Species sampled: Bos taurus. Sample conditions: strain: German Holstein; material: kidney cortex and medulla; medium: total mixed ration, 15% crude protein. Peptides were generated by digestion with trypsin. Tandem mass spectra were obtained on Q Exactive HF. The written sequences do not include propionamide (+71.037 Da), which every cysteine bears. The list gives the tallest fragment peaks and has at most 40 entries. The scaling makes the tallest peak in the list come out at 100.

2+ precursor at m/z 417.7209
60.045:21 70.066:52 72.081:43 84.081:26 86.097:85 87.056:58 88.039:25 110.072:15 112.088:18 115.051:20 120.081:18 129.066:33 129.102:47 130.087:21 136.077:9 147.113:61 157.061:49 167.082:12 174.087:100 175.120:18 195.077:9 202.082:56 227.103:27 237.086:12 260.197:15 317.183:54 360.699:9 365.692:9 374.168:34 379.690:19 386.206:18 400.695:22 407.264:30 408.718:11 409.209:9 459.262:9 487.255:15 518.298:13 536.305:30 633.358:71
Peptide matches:
1) NSPEFLK (confidence 0.99)
Modified residues: none | Elemental formula: C38H59N9O12 | Theoretical neutral mass: 833.4283 Da | Mass error: -1.3 ppm | Share of listed intensity explained: 72% | Bond coverage: 6 of 6 | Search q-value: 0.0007 | Measured neutral mass: 833.427 Da
Fragment assignments:
147.113  y1
260.197  y2
407.264  y3
536.305  y4
633.358  y5
317.183  y5++
360.699  y6++
202.082  b2
129.102  y1-H2O
130.087  y1-NH3
518.298  y4-H2O
87.056  a1
174.087  a2
408.718  precursor-H2O++
409.209  precursor-NH3++
227.103  internal-PE
374.168  internal-PEF
487.255  internal-PEFL
60.045  immonium S
70.066  immonium P
84.081  immonium K-NH3
86.097  immonium L/I
120.081  immonium F